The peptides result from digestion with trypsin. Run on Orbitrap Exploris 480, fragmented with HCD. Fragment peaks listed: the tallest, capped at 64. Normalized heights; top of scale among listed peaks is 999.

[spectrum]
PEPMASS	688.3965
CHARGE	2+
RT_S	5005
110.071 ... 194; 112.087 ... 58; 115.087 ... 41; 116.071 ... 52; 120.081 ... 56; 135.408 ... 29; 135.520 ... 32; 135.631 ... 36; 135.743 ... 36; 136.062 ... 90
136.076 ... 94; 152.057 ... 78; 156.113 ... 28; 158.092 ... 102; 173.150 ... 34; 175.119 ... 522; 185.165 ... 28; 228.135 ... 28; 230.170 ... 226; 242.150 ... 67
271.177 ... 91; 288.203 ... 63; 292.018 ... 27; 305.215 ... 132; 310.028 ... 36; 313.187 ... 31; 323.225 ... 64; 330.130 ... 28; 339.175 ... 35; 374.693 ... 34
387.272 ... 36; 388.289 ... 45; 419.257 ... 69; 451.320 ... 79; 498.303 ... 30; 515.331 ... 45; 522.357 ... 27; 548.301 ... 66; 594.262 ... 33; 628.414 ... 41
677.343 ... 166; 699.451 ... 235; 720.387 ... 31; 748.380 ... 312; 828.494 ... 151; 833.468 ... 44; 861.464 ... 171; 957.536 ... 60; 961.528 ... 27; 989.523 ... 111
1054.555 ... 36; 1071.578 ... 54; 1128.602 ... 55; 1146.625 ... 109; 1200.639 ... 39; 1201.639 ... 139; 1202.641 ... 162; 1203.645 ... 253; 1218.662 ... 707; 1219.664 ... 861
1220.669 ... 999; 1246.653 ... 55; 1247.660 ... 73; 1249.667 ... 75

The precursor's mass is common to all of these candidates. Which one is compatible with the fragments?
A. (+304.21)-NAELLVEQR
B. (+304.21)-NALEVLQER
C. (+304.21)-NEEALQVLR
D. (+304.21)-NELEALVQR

(+304.21)-NEEALQVLR, listed as C. Matched b and y ions: 3 for A, 3 for B, 14 for C and 7 for D.

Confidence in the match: secure
Interpreted peaks: imm(R-NH3) = 112.087, y1-NH3 = 158.092, y1 = 175.119, y2-NH3 = 271.177, y2 = 288.203, tag ion = 305.215, int(ALQ) = 313.187, int(EEA) = 330.130, y3 = 387.272, b1 = 419.257, y4-NH3 = 498.303, y4 = 515.331, b2 = 548.301, y5 = 628.414, b3 = 677.343, y6 = 699.451, a4 = 720.387, b4 = 748.380, y7 = 828.494, a5 = 833.468, b5 = 861.464, y8 = 957.536, a6 = 961.528, b6 = 989.523